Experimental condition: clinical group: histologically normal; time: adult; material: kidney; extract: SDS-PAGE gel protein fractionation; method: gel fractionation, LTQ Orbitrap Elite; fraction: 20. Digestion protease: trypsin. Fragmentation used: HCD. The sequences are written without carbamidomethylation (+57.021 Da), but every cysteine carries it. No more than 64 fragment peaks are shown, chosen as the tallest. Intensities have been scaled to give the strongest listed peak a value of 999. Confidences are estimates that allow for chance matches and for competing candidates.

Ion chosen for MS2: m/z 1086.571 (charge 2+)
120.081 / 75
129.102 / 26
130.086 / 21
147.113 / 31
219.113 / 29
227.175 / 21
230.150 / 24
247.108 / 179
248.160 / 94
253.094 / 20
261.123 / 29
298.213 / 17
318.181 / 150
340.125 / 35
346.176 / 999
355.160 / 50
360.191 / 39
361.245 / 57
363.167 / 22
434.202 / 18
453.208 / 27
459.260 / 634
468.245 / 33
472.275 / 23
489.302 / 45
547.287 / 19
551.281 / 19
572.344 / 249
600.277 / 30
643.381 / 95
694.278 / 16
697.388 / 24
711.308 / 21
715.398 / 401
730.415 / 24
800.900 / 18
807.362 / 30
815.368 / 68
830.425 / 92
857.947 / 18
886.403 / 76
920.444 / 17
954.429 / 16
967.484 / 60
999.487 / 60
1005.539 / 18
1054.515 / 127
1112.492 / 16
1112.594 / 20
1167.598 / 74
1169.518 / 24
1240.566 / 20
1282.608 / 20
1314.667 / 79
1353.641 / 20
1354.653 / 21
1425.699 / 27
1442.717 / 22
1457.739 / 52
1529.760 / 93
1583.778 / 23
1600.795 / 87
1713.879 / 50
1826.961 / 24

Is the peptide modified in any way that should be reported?
Yes, acetylation on the N-terminus.

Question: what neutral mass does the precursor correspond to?
2171.127 Da; that is (m/z − 1.00728) times 2.

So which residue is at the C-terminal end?
K (lysine).

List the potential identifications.
* [Acetyl]-AFVVLASQFLSHDPEQLTK (near certain, 99%)

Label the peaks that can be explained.
b(4)+ 459.26 | y(6)+ 715.40 | b(5)+ 572.34 | y(9)+ 1054.52 | b(6)+ 643.38 | y(2)+ 248.16 | y(13)+ 1529.76 | y(7)+ 830.43 | y(14)+ 1600.80 | y(11)+ 1314.67 | immonium F 120.08 | y(10)+ 1167.60 | y(8)+ 967.48 | y(3)+ 361.25 | b(13)+ 1457.74 | y(15)+ 1713.88 | internal-PEQ 355.16 | y(4)+ 489.30 | b(3)+ 360.19 | internal-SHD 340.13 | internal-PEQL 468.25 | y(1)+ 147.11 | b(2)+ 261.12 | y(12)-NH3+ 1425.70 | internal-LSHD 453.21 | y(1)-H2O+ 129.10 | b(7)+ 730.42 | y(6)-H2O+ 697.39 | y(2)-H2O+ 230.15 | y(4)-NH3+ 472.28 | y(14)-NH3+ 1583.78 | y(12)+ 1442.72 | internal-SQF 363.17 | y(1)-NH3+ 130.09 | internal-HD 253.09 | internal-ASQF 434.20 | y(14)++ 800.90 | b(9)+ 1005.54

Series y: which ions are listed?
y1, y2, y3, y4, y6, y7, y8, y9, y10, y11, y12, y13, y14 and y15.